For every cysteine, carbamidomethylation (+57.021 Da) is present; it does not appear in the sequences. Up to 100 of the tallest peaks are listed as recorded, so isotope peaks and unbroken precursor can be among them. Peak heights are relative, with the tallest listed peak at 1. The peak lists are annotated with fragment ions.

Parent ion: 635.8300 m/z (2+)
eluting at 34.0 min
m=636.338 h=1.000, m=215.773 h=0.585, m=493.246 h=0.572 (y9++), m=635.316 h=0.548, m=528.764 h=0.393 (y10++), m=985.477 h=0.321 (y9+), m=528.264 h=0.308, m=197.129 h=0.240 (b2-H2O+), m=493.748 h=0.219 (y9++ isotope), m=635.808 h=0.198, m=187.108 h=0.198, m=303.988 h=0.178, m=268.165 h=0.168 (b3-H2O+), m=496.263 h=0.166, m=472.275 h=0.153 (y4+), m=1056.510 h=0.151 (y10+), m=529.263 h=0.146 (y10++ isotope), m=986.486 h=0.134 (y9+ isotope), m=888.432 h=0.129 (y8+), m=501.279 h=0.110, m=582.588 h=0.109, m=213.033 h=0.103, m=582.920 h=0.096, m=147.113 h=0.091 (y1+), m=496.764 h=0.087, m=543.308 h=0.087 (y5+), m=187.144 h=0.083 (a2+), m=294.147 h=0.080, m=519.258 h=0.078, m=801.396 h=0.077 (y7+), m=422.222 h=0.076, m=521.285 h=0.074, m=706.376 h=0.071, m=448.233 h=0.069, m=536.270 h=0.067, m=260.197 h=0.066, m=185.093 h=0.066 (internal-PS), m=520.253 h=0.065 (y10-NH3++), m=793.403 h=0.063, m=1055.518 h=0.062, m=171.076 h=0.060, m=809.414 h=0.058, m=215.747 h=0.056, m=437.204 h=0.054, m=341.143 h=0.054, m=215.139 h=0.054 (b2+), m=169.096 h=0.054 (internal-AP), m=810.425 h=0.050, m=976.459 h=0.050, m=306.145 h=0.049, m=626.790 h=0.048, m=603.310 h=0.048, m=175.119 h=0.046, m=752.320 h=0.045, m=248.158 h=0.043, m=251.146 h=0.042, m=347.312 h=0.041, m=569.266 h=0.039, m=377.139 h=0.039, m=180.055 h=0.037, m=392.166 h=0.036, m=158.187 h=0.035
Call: LTAPSEEAPVEK [very strong]
PTMs: none | Calculated monoisotopic mass: 1269.6452 Da | Precursor error: +0.2 ppm | Bond coverage: 7 of 11 | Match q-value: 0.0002 | Neutral mass: 1269.645 Da

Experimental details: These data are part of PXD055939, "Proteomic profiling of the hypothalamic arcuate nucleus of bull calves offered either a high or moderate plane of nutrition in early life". The sample under study is from Bos taurus. Experimental condition: material: hypothalamic arcuate nucleus. Digest: trypsin. Measured on Q Exactive HF (HCD).